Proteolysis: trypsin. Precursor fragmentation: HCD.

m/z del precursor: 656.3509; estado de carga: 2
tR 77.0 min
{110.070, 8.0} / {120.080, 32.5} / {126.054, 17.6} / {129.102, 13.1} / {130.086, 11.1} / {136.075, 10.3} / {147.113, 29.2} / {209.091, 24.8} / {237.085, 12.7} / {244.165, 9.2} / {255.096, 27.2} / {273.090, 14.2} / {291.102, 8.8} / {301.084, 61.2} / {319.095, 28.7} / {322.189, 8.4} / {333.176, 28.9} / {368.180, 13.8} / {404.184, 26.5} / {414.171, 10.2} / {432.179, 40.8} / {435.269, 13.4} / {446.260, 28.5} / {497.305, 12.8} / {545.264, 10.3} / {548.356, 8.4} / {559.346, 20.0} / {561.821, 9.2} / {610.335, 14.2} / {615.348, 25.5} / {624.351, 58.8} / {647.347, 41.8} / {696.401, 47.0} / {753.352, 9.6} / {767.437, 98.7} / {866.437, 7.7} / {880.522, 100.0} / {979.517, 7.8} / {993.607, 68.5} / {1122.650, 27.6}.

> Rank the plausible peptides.
[Acetyl]-M[Oxidation]ELLAHLLGEK (prob. 99%)

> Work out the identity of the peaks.
147.11: y1 | 333.18: y3 | 446.26: y4 | 559.35: y5 | 696.40: y6 | 767.44: y7 | 880.52: y8 | 993.61: y9 | 497.31: y9++ | 1122.65: y10 | 561.82: y10++ | 319.10: b2 | 432.18: b3 | 545.26: b4 | 753.35: b6 | 866.44: b7 | 979.52: b8 | 129.10: y1-H2O | 130.09: y1-NH3 | 255.10: b2-CH4SO | 301.08: b2-H2O | 414.17: b3-H2O | 368.18: b6-H2O++ | 291.10: a2 | 404.18: a3 | 624.35: precursor-CH4SO++ | 647.35: precursor-H2O++ | 322.19: int LAH | 435.27: int LLAH | 110.07: imm. H

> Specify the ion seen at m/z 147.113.
The ion y1 gives the peak at m/z 147.113; it corresponds to the last residue (K), charge 1+.

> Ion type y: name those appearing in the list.
y1, y3, y4, y5, y6, y7, y8, y9 and y10.

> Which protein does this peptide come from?
Glutathione S-transferase kappa 1 (GSTK1, Q9Y2Q3), residues 203 to 213.

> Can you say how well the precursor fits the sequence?
The expected m/z is 656.3525, making the error -2.4 ppm.